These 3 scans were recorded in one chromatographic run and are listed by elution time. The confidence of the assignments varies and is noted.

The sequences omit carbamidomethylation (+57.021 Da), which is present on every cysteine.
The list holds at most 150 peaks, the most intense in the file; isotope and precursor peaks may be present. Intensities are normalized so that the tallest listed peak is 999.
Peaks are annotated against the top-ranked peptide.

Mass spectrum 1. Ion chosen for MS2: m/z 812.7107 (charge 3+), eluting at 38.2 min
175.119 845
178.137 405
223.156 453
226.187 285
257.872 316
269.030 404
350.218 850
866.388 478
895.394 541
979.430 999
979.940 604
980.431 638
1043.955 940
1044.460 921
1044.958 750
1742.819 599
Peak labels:
175.119,y1 +R
979.430,y17²⁺
1043.955,y18²⁺ +E
350.218,b3 +VLH
895.394,b8
979.940,y17²⁺ isotope
1044.460,y18²⁺ isotope
1044.958,y18²⁺ 2nd isotope
Proposed peptide: VLHEAEGHIVTCETNTGEVYR + a sodium ion in place of a proton (+21.982 Da) (site open)
Match probability: 0.40
Other candidates: something else (0.60)

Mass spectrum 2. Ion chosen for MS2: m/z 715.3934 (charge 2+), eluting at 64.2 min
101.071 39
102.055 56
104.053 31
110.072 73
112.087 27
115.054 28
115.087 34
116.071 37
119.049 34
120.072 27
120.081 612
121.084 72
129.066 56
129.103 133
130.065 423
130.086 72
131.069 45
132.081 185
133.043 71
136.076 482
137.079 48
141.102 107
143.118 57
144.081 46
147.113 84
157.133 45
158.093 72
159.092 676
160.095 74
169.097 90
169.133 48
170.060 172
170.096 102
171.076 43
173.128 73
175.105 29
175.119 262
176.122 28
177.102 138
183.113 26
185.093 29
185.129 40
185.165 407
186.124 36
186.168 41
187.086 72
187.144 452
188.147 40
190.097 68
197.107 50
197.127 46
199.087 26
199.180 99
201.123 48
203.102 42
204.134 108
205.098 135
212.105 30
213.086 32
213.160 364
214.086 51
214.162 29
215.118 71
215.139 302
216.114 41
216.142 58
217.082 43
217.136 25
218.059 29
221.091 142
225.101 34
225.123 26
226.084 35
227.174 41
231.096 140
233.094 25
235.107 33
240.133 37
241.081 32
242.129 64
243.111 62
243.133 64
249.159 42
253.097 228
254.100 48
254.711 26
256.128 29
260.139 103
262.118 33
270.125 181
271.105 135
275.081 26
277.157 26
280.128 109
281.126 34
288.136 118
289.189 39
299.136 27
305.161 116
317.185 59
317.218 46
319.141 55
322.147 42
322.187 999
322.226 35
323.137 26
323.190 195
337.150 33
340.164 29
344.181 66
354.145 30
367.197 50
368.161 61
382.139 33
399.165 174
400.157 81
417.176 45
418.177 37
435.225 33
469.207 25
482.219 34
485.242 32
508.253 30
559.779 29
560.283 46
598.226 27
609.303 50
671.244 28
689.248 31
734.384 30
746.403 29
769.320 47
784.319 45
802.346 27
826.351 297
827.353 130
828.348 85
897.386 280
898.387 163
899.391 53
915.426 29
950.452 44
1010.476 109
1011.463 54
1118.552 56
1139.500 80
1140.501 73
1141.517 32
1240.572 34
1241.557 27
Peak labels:
147.113,y1 +K
204.134,y2 +G
317.218,y3 +I
734.384,y7
950.452,y9 +SQ[Deamidated]
1118.552,y11 +PA
559.779,y11²⁺
213.160,b2 +LV
129.103,y1-H2O
130.086,y1-NH3
186.124,y2-H2O
185.165,a2
133.043,C(cam) immonium
186.168,a2 isotope
214.162,b2 isotope
Proposed peptide: LVVPASQ[Deamidated]CGSLIGK
Match probability: 0.40
Other candidates: something else (0.60)

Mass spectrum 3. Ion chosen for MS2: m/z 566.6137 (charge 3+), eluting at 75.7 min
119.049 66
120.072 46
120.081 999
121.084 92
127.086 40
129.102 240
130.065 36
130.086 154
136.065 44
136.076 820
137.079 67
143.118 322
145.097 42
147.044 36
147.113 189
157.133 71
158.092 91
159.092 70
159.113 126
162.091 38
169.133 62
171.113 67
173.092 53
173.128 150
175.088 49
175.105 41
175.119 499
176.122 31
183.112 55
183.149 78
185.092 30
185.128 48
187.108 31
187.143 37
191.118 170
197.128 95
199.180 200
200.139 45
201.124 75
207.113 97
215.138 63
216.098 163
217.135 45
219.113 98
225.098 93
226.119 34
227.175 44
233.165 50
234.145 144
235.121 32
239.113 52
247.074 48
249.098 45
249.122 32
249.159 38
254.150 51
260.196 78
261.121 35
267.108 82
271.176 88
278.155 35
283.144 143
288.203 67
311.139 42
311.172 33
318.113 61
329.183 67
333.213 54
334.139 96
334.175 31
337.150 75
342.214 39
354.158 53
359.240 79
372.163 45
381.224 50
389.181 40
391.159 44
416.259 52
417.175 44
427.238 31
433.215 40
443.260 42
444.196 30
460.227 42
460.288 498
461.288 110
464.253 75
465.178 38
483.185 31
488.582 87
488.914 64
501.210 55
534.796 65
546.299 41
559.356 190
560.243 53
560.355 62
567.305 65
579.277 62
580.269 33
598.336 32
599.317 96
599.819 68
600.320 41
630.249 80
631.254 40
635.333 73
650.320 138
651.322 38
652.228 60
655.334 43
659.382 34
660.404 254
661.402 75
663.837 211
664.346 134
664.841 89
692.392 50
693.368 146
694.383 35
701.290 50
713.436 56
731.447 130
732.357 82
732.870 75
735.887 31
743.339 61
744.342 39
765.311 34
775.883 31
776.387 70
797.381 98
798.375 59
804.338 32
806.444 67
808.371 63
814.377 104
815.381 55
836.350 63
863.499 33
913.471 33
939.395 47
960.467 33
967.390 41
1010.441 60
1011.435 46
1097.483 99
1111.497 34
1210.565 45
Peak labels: none made
Proposed peptide: unidentified

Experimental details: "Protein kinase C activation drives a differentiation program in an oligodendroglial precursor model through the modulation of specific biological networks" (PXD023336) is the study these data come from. This one is from Homo sapiens. Experimental condition: strain: MO3.13 oligodendroglial cell line; material: cells; treatment: untreated control; medium: DMEM high glucose with 10% FBS. Protein digestion was performed with trypsin. Tandem mass spectra were obtained on Q Exactive by means of HCD fragmentation.